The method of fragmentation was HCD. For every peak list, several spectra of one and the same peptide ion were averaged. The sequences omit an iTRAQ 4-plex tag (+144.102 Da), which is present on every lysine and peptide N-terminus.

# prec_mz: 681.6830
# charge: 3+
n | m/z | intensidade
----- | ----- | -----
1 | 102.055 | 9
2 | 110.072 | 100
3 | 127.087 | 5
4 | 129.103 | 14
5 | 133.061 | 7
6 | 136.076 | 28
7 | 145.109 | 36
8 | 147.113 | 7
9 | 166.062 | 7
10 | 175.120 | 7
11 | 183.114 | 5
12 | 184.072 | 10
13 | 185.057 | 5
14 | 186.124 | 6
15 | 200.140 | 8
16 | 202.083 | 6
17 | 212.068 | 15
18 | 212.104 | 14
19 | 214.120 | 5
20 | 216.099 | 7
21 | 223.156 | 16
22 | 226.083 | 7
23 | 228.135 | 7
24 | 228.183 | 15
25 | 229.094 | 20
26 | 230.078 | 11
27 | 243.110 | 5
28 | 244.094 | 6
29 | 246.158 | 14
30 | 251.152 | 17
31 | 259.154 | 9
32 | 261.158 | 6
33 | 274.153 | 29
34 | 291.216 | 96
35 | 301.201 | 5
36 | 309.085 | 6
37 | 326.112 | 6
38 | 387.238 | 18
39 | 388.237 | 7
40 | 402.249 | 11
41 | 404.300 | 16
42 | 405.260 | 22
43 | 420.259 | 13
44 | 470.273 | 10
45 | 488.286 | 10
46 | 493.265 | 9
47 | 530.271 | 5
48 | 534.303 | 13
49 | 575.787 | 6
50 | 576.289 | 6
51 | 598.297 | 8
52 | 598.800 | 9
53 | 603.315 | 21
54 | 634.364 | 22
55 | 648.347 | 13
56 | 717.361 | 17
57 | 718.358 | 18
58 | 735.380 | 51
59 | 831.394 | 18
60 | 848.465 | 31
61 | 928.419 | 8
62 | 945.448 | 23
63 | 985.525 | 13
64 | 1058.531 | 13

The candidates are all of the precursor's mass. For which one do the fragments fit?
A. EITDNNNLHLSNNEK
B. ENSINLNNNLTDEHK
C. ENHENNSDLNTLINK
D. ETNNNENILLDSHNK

Choice A, EITDNNNLHLSNNEK. b and y ions matched: 17 for A, 2 for B, 3 for C and 3 for D.

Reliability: near certain, 99%
Peak assignments: imm E at 102.055, imm H at 110.072, whole tag at 145.109, internal-SN-H2O at 184.072, internal-NL-CO at 200.140, internal-SN at 202.083, internal-NE-CO at 216.099, internal-LH-CO at 223.156, internal-NE-H2O at 226.083, internal-NL at 228.135, internal-NN at 229.094, internal-DN at 230.078, internal-NE at 244.094, a1 at 246.158, internal-LH at 251.152, b1 at 274.153, y1 at 291.216, b2 at 387.238, b2 iso1 at 388.237, y2-H2O at 402.249, y2 at 420.259, b3-H2O at 470.273, b3 at 488.286, y7^2+ at 493.265, y3 at 534.303, b9^2+ at 598.297, b9^2+ iso1 at 598.800, b4 at 603.315, y4 at 648.347, b5 at 717.361, y5-NH3 at 718.358, y5 at 735.380, b6 at 831.394, y6 at 848.465, b7-NH3 at 928.419, b7 at 945.448, y7 at 985.525, b8 at 1058.531